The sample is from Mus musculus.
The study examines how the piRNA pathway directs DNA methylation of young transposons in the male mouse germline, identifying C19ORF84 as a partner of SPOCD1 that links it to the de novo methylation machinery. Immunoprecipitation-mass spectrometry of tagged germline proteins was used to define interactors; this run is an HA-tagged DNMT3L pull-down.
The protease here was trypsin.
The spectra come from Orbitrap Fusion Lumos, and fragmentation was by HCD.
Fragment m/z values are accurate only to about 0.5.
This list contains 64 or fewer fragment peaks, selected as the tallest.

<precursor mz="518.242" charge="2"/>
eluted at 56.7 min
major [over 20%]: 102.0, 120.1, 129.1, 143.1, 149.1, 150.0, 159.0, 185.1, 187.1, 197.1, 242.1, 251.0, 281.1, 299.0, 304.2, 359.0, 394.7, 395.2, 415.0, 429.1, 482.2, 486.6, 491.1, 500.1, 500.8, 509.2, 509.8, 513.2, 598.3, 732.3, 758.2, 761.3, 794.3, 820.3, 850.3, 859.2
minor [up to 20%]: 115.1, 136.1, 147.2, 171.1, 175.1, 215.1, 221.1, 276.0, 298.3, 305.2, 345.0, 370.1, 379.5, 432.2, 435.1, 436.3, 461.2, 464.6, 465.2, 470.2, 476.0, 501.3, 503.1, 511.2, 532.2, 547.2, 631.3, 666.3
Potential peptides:
#1 AAVGASM[Oxidation]QPST, 99%
Molecular formula: C41H70N12O17S
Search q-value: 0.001
Species: Mus musculus
Neutral mass: 1034.469 Da
Ion assignments: 299.0: b4 | 281.1: b4-H2O | 509.2: precursor-H2O(2+) | 304.2: y3 | 732.3: b8 | 794.3: y8 | 120.1: y1 | 242.1: b3 | 143.1: b2 | 102.0: y1-H2O | 370.1: b5 | 115.1: a2 | 666.3: y6 | 432.2: y4